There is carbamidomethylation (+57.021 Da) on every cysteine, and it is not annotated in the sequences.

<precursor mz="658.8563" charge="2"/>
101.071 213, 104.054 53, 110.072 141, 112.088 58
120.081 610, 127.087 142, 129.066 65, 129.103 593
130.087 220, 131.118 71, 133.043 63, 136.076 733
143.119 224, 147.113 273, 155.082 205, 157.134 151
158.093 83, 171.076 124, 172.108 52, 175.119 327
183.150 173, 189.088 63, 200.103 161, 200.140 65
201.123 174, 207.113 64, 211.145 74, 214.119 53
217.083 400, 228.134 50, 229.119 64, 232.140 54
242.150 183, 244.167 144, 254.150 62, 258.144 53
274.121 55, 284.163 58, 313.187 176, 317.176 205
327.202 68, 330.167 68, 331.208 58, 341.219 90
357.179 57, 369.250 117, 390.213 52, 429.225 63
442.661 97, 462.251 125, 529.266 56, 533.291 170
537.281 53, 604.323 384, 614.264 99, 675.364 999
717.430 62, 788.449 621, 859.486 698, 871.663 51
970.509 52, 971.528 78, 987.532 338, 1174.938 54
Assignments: 101.071 Imm-Q; 104.054 Imm-M; 112.088 Imm-R-NH3; 158.093 y1-NH3; 172.108 int QA-CO; 175.119 y1; 189.088 a2; 200.103 int QA; 201.123 int DI-CO; 214.119 int AAA; 217.083 b2; 229.119 int DI; 232.140 y2; 242.150 int IQ; 274.121 int AAM; 313.187 int IQA; 327.202 int AIAA; 330.167 b3; 331.208 y3; 357.179 int DIQ; 462.251 y4; 529.266 b5; 533.291 y5; 604.323 y6; 675.364 y7; 788.449 y8; 859.486 y9; 970.509 y10-NH3; 987.532 y10
Best candidate: TDIQAIAAAMVGR, 99%
Precursor error: +4.7 ppm | Backbone bonds with an ion: 11 of 12 | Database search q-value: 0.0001 | Source protein: ABC transporter domain-containing protein (HMPREF9195_00035, A0AA87NUV6) | Measured neutral mass: 1315.698 Da | Residues whose order the peaks leave open: T1-D2

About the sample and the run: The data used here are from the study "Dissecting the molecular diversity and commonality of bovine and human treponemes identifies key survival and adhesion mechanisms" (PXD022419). Sample details: organism: Treponema sp. T19; material: cell pellet. Enzyme used for proteolysis: trypsin. Acquisition was done on Q Exactive.